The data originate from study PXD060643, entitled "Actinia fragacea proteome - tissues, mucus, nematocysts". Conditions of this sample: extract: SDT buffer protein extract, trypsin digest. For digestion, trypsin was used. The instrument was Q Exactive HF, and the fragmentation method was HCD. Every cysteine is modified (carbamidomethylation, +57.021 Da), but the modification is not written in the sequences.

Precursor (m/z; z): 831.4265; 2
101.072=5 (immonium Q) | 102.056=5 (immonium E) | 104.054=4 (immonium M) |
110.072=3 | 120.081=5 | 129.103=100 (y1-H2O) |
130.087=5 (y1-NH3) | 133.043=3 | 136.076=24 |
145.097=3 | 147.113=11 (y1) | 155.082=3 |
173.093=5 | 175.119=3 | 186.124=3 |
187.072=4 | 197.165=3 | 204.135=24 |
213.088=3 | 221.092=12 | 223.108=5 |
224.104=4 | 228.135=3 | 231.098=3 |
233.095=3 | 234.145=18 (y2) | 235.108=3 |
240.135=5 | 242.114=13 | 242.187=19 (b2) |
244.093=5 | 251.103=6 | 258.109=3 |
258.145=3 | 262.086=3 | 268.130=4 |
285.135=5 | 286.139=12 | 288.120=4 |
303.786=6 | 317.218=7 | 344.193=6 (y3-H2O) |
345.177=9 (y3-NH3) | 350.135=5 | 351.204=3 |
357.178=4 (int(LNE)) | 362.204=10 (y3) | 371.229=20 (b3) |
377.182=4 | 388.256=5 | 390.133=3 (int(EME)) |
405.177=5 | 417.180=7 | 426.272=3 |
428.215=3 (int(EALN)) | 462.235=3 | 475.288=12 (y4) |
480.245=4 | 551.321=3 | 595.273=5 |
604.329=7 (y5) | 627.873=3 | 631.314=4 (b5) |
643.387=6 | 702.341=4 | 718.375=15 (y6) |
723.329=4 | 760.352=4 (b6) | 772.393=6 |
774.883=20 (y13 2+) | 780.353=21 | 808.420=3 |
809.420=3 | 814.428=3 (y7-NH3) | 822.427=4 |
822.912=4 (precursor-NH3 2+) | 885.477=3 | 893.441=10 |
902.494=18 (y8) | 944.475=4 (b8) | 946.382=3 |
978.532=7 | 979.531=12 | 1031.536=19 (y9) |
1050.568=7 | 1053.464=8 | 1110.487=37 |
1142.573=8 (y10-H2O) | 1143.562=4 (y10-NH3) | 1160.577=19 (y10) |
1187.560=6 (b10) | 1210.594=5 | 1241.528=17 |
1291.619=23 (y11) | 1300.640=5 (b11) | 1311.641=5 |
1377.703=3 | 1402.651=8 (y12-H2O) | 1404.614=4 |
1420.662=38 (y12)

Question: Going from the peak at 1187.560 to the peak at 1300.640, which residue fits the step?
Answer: Subtraction gives 113.080, which matches the residue mass of leucine or isoleucine (L/I) (113.084).

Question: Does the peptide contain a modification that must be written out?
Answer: Modifications to report: none.

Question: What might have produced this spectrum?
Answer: IKEMEEALNELQSK
Certainty: 0.99
Probable second peptide in the scan: ATSYMGCIGQDEFGK (2+, m/z 832.36): 173.093 is b2 | 204.135 is y2 | 351.204 is y3 | 480.245 is y4 | 595.273 is y5 | 723.329 is y6 | 780.353 is y7 | 893.441 is y8 | 1053.464 is y9 | 1110.487 is y10 | 1241.528 is y11